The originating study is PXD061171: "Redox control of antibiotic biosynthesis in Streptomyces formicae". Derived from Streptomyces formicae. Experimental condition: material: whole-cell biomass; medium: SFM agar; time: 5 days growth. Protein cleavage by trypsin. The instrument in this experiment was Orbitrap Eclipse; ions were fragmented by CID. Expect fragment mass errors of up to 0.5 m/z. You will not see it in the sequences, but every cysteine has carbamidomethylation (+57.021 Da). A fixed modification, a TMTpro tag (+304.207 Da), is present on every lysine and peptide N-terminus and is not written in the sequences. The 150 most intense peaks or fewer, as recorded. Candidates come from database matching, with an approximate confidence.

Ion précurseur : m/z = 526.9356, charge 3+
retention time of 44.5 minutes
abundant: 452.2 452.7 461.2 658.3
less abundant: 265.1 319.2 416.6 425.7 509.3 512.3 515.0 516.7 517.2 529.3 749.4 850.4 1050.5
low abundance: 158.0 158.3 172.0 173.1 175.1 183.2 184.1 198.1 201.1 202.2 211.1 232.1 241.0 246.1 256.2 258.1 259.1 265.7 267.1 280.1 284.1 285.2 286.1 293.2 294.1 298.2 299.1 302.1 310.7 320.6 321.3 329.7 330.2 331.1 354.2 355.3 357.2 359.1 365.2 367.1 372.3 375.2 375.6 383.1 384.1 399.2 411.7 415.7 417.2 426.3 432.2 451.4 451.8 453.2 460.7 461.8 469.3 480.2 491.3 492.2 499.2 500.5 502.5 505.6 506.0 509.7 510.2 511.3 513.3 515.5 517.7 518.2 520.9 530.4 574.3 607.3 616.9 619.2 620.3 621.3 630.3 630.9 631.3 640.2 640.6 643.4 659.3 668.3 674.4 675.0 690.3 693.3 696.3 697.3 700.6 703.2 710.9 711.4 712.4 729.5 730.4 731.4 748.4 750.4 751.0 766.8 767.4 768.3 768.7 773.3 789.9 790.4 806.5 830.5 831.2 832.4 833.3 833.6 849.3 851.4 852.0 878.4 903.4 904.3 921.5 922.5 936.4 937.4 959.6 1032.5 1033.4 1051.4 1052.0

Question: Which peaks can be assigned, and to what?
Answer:
  175.1 y1
  232.1 y2
  265.1 y5 2+
  302.1 y3-NH3
  319.2 y3
  329.7 y6 2+
  365.2 y7 2+
  415.7 y8 2+
  425.7 b5 2+
  432.2 y4
  452.2 b6-H2O 2+
  461.2 b6 2+
  480.2 y9 2+
  491.3 b2
  511.3 y5-H2O
  512.3 y5-NH3
  513.3 y5-NH3 13C
  516.7 b7-H2O 2+
  529.3 y5
  530.4 y5 13C
  574.3 b8 2+
  620.3 b3
  621.3 b3 13C
  658.3 y6
  659.3 y6 13C
  674.4 b10 2+
  729.5 y7
  730.4 y7 13C
  749.4 b4
  750.4 b4 13C
  832.4 b5-H2O
  833.3 b5-H2O 13C
  850.4 b5
  851.4 b5 13C
  921.5 b6
  922.5 b6 13C
  1032.5 b7-H2O
  1033.4 b7-H2O 13C
  1050.5 b7
  1051.4 b7 13C

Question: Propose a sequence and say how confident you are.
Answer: DAEETAEPISGR
Match probability: 99%